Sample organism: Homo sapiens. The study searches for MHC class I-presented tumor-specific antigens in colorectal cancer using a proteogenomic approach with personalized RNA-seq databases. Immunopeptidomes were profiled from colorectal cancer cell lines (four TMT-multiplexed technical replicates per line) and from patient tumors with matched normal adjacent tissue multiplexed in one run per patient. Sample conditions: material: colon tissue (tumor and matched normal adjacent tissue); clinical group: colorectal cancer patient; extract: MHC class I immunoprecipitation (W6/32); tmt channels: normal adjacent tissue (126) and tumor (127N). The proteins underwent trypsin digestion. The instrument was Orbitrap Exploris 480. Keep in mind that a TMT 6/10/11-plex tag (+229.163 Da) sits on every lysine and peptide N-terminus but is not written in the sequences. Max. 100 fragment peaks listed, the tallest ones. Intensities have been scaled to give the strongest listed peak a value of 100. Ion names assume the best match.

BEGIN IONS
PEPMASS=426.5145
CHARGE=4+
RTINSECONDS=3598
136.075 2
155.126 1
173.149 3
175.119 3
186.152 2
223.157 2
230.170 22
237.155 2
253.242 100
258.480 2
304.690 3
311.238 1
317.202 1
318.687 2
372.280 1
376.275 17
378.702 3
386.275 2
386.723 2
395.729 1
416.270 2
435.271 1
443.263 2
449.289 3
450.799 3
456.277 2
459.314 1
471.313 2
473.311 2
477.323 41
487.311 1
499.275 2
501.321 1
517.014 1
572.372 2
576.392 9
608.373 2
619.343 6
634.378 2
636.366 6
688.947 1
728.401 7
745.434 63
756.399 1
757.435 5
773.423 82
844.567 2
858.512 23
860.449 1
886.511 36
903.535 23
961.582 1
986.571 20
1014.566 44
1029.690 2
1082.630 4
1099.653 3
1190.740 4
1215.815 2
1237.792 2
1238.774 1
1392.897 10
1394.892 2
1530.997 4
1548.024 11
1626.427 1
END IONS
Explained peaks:
ion	m/z
y1 +K	376.275
y2 +T	477.323
y3 +V	576.392
b1 +R	386.275
b2^2 +S	237.155
b3 +Y	636.366
b3^2	318.687
b4 +H	773.423
b4^3	258.480
b5 +L	886.511
b6 +Q	1014.566
b9^3 +IVT	443.263
y2-H2O	459.314
b2-NH3	456.277
b3-NH3	619.343
b4-NH3	756.399
b4-NH3^2	378.702
b6-NH3^2	499.275
a3	608.373
a4	745.434
a5	858.512
a6	986.571
imm(Y)	136.075
cleaved tag	230.170
Match: RSYHLQIVTK
Estimated confidence: 0.99
Close rivals: nothing close
Formula: C72[13C]8H133N19[15N]2O19
Calculated mass: 1702.0296 Da
Precursor error: -0.4 ppm
Explained intensity: 63%
Bond coverage: 9 of 9
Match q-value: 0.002
Protein match: Indoleamine 2,3-dioxygenase 1 (IDO1, P14902)
Species: Homo sapiens
Measured neutral mass: 1702.029 Da
Order not fixed by the main ion series: none